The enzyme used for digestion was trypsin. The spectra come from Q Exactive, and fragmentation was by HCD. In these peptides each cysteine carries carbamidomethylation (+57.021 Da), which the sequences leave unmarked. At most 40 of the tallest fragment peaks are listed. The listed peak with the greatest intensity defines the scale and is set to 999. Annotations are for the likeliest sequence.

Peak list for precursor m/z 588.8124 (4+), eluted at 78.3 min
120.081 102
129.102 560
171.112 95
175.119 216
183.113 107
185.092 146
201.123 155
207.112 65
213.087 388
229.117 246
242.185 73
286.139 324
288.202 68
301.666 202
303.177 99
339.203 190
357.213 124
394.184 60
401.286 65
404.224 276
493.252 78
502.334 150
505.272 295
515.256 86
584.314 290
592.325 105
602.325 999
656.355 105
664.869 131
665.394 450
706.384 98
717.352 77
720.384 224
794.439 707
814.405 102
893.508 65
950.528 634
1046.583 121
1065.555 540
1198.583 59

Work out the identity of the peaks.
175.119 y1 +R
303.177 y3 +GA
404.224 y4 +T
505.272 y5 +T
602.325 y6 +P
301.666 y6(2+)
717.352 y7 +D
814.405 y8 +P
242.185 b2 +KL
1046.583 b9
592.325 b10(2+) +H
656.355 b12(2+) +AG
720.384 b13(2+) +Q
584.314 b16(3+) +VPD
394.184 HAGQ internal
120.081 imm F

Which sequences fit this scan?
- KLSFETLQVHAGQVPDPTTGAR (99%)

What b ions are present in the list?
b2, b9, b10, b12, b13 and b16.

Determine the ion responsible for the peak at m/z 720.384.
m/z 720.384 is b13(2+): the first 13 residues (KLSFETLQVHAGQ), charge 2+.